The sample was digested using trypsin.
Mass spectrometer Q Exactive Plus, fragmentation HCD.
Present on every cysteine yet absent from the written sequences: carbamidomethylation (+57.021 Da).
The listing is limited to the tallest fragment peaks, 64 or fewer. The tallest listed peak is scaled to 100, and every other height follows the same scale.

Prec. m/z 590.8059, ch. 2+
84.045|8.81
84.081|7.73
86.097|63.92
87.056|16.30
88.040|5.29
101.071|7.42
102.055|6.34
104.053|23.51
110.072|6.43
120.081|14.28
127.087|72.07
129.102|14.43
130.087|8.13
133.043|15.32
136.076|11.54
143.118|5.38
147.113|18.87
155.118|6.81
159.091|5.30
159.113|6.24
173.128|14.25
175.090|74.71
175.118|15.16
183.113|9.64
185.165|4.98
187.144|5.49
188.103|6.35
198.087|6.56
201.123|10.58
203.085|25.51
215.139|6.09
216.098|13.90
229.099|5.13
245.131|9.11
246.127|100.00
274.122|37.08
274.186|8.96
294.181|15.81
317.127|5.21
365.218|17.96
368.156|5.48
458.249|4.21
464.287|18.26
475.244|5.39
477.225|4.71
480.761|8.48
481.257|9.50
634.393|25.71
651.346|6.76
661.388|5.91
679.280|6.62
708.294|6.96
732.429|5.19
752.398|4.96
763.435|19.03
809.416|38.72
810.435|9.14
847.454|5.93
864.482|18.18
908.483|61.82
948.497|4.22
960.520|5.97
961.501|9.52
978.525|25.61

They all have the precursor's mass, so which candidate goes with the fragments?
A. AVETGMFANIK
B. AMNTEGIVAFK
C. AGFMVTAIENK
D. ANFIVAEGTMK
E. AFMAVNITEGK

Candidate B, AMNTEGIVAFK. For the b and y ions, the match counts are 1 for A, 10 for B, 1 for C, 1 for D and 1 for E.

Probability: 99%
Peak identities: 84.05 -> imm(E-H2O); 84.08 -> imm(K-NH3); 86.10 -> imm(L/I); 87.06 -> imm(N); 102.06 -> imm(E); 104.05 -> imm(M); 120.08 -> imm(F); 129.10 -> y1-H2O; 130.09 -> y1-NH3; 147.11 -> y1; 175.09 -> a2; 188.10 -> internal NT-CO; 198.09 -> internal NT-H2O; 203.09 -> b2; 216.10 -> internal NT; 294.18 -> y2; 317.13 -> b3; 365.22 -> y3; 464.29 -> y4; 480.76 -> y9-H2O++; 481.26 -> y9-NH3++; 634.39 -> y6; 763.44 -> y7; 847.45 -> y8-NH3; 864.48 -> y8; 960.52 -> y9-H2O; 961.50 -> y9-NH3; 978.53 -> y9